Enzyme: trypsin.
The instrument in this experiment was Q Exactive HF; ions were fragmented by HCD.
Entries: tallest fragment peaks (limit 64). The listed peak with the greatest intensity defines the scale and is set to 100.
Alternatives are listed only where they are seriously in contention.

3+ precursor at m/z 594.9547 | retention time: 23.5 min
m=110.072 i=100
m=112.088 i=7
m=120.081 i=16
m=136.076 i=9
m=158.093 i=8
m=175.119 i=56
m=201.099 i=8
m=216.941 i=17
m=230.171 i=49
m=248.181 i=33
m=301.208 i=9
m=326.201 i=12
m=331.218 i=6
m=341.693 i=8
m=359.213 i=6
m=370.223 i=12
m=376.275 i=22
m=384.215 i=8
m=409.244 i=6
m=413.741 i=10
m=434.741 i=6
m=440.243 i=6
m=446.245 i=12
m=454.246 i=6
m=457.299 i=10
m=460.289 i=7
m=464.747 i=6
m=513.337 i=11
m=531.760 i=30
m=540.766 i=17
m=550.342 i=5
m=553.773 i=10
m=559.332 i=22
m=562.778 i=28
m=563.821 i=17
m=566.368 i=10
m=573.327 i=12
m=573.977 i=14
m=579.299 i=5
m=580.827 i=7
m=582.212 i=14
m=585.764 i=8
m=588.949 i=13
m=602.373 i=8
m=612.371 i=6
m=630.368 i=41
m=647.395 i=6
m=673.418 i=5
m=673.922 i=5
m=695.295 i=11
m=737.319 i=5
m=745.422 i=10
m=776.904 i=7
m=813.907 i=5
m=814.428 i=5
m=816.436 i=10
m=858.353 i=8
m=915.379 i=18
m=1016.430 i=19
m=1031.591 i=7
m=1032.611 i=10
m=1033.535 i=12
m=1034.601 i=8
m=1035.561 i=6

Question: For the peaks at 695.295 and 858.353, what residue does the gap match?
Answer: For a gap of 163.058, the match is tyrosine (Y), with residue mass 163.063.

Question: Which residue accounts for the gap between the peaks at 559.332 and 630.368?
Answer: Delta = 71.036; match: alanine (A) (residue mass 71.037).

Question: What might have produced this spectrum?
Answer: [TMT6plex]-ELSAHTGYLSC[Carbamidomethyl]C[Carbamidomethyl]R, probability 95%

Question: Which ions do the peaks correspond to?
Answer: {"immonium H": 110.072, "y1": 175.119, "cleaved tag": 230.171, "b4": 630.368, "b3": 559.332, "y8": 1016.430, "y7": 915.379, "y4": 582.212, "parent-H2O^3": 588.949, "y5": 695.295, "immonium Y": 136.076, "b5^2": 384.215, "a4": 602.373, "y6": 858.353, "y1-NH3": 158.093, "immonium R-NH3": 112.088, "b7-H2O^2": 454.246, "a1": 331.218, "b6^2": 434.741, "b1": 359.213}

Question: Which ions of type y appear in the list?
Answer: y1, y4, y5, y6, y7 and y8.

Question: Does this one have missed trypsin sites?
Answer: Zero.